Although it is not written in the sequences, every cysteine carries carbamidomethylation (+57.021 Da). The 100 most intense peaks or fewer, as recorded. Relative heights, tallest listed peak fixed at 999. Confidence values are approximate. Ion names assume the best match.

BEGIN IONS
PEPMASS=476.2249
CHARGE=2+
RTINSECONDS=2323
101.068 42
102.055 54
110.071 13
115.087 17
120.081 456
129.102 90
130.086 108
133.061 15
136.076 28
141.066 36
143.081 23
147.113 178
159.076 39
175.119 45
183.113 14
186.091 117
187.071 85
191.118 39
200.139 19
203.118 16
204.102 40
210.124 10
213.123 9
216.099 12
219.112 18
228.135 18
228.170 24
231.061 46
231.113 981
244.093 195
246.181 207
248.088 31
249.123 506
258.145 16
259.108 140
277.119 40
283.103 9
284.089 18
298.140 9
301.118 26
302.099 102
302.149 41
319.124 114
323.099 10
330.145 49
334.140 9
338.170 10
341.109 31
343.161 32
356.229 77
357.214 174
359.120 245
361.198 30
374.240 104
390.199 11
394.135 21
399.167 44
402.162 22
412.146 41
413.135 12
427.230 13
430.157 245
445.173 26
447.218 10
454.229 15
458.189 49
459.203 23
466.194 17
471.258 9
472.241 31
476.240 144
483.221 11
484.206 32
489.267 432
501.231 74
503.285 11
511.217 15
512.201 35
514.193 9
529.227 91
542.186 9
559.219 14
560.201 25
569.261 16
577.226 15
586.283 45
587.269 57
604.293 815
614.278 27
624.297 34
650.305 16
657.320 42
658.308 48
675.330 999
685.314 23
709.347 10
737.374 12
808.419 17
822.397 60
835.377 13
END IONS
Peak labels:
147.11 y1 +K
246.18 y2 +V
374.24 y3 +Q
489.27 y4 +D
604.29 y5 +D
675.33 y6 +A
338.17 y6^2
822.40 y7 +F
277.12 b2 +EF
129.10 y1-H2O
130.09 y1-NH3
228.17 y2-H2O
356.23 y3-H2O
357.21 y3-NH3
471.26 y4-H2O
472.24 y4-NH3
586.28 y5-H2O
587.27 y5-NH3
657.32 y6-H2O
658.31 y6-NH3
259.11 b2-H2O
330.15 b3-H2O
445.17 b4-H2O
560.20 b5-H2O
102.06 a1
249.12 a2
159.08 int AD-CO
187.07 int AD
191.12 int FA-CO
200.14 int QV-CO
216.10 int DQ-CO
219.11 int FA
228.14 int QV
231.06 int DD
244.09 int DQ
302.10 int ADD
334.14 int FAD
343.16 int DQV
359.12 int DDQ
430.16 int ADDQ
458.19 int DDQV
120.08 imm F
Call: EFADDQVK (very high)
Molecular formula: C41H62N10O16
Cleavages seen: 7 of 7
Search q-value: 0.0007
Neutral mass: 950.435 Da
Residues whose order the peaks leave open: none

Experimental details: Sample details: organism: Cuerna striata; material: spermatostyles (pooled from several males); extract: SDS-PAGE gel slice, in-gel tryptic digest; fraction: gel slice 4. The enzyme used for digestion was trypsin. Analysis was carried out on Orbitrap Fusion Lumos.